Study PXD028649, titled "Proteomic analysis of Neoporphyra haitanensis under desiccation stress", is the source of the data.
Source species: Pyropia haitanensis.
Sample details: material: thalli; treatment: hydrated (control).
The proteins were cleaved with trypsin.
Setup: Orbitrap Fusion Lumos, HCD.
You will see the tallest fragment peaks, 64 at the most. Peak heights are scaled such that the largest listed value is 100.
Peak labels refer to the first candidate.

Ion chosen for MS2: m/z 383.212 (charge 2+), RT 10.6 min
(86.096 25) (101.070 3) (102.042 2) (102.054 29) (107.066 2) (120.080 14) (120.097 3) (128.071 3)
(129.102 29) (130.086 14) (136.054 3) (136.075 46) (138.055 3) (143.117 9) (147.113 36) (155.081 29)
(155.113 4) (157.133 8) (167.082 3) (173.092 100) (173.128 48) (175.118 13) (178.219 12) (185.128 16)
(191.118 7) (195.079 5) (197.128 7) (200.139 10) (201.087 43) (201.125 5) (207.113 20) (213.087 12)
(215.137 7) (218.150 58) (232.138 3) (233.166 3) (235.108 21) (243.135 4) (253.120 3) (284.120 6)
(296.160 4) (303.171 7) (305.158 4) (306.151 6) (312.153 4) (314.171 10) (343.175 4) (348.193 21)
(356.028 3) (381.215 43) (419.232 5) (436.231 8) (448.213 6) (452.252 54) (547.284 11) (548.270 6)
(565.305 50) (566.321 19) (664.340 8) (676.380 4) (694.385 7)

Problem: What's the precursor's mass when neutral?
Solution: 764.409 Da. Working: subtract the proton mass 1.00728 from the m/z, then multiply by 2.

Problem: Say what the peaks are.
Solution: y1+ at 147.113; y2+ at 218.150; y3+ at 381.215; y4+ at 452.252; y6+ at 694.385; b2+ at 201.087; b3+ at 314.171; b5+ at 548.270; y1-H2O+ at 129.102; y1-NH3+ at 130.086; y2-H2O+ at 200.139; y2-NH3+ at 201.125; b3-H2O+ at 296.160; a2+ at 173.092; int(IA-CO) at 157.133; int(IA) at 185.128; int(AY-CO) at 207.113; int(AY) at 235.108; int(EI) at 243.135; int(IAY) at 348.193; int(IAYA) at 419.232; immonium L/I at 86.096; immonium E at 102.054; immonium Y at 136.075

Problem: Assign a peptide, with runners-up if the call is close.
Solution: AEIAYAK - 0.99

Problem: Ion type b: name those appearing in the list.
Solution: b2, b3 and b5.

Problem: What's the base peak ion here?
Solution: m/z 173.092 is assigned as a2+, that is, the first 2 residues (AE), charge 1+, minus CO.